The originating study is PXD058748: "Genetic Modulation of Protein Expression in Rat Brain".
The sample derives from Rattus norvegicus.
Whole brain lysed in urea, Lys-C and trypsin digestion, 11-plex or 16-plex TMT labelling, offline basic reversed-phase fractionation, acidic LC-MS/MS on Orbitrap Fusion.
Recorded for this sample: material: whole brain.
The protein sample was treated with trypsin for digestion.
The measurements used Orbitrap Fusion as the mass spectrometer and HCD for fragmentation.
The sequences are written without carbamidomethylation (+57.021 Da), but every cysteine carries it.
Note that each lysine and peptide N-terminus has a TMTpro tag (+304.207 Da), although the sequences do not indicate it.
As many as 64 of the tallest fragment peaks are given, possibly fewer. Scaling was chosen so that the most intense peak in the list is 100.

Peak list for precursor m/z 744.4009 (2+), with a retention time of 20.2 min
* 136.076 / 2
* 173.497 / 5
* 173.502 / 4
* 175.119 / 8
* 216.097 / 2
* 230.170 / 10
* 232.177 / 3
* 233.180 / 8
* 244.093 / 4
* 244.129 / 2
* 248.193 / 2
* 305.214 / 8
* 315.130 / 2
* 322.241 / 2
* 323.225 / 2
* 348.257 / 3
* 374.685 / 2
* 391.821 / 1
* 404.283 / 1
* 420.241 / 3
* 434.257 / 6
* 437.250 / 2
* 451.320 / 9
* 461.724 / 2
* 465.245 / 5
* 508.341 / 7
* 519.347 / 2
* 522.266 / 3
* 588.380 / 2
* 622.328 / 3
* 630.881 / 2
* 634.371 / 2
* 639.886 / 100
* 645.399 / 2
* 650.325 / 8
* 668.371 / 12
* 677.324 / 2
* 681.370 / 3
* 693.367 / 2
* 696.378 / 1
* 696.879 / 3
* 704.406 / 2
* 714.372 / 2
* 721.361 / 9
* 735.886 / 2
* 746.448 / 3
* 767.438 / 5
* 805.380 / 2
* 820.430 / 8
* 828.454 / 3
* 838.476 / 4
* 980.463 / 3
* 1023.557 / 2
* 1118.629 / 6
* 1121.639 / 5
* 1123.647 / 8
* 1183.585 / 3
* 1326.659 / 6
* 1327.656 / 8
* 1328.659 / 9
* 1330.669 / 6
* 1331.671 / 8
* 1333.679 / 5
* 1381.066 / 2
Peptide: CGQAVCGK (prob. 0.99)
Modifications: only the fixed ones; Elemental formula: C49[13C]14H108N14[15N]4O18S2; Monoisotopic mass: 1486.7881 Da; Bond coverage: 7 of 7; Protein: WD repeat and FYVE domain-containing protein 1 (Wdfy1, A0A0G2K3L8); Position in protein: 317-324; Protein's organism: Rattus norvegicus; Neutral mass: 1486.787 Da; Stretches of unproven order: none
Fragment assignments:
ion	m/z
whole tag	305.214
a1+	437.250
y1+	451.320
b1+	465.245
y2+	508.341
b2+	522.266
a3+	622.328
b3+	650.325
y3+	668.371
a4+	693.367
b4+	721.361
p-NH3++	735.886
y4+	767.438
b5+	820.430
y5+	838.476
b6+	980.463
y7+	1023.557